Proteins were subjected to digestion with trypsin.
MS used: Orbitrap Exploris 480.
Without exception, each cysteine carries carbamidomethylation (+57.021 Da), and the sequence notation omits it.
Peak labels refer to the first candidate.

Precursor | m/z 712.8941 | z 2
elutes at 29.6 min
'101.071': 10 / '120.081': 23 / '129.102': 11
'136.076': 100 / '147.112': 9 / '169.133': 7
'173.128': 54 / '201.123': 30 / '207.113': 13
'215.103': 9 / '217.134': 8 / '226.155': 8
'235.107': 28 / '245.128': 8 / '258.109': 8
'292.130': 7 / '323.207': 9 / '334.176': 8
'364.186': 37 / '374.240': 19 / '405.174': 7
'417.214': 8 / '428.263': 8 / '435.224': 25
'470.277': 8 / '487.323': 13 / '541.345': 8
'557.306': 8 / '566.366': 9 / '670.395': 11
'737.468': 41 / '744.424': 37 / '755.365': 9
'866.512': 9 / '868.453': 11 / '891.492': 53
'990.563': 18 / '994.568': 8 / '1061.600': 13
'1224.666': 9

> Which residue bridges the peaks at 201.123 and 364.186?
Observed 163.063, residue mass 163.063, matched to tyrosine (Y).

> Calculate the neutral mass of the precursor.
The m/z less the proton mass (1.00728), all multiplied by 2, is 1423.774 Da.

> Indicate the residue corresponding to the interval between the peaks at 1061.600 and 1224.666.
Subtraction gives 163.066, which matches the residue mass of tyrosine (Y) (163.063).

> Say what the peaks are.
147.112 y1 +K
374.240 y3 +NL
487.323 y4 +I
744.424 y7 +GAE
891.492 y8 +F
990.563 y9 +V
1061.600 y10 +A
1224.666 y11 +Y
201.123 b2 +SI
364.186 b3 +Y
435.224 b4 +A
129.102 y1-H2O
417.214 b4-H2O
173.128 a2
207.113 internal YA-CO
235.107 internal YA
258.109 internal GAE
334.176 internal YAV
405.174 internal FGAE
120.081 imm F
136.076 imm Y

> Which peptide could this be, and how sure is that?
1. SIYAVFGAEINLK (confidence 0.99)

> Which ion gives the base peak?
At m/z 136.076 the ion is imm Y, which denotes the immonium ion of tyrosine.

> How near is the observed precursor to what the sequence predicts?
The calculated m/z equals 712.8928; accordingly, the error equals +1.8 ppm.

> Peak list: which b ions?
b2, b3 and b4.

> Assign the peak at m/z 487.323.
m/z 487.323 is assigned as y4, that is, the last 4 residues (INLK), charge 1+.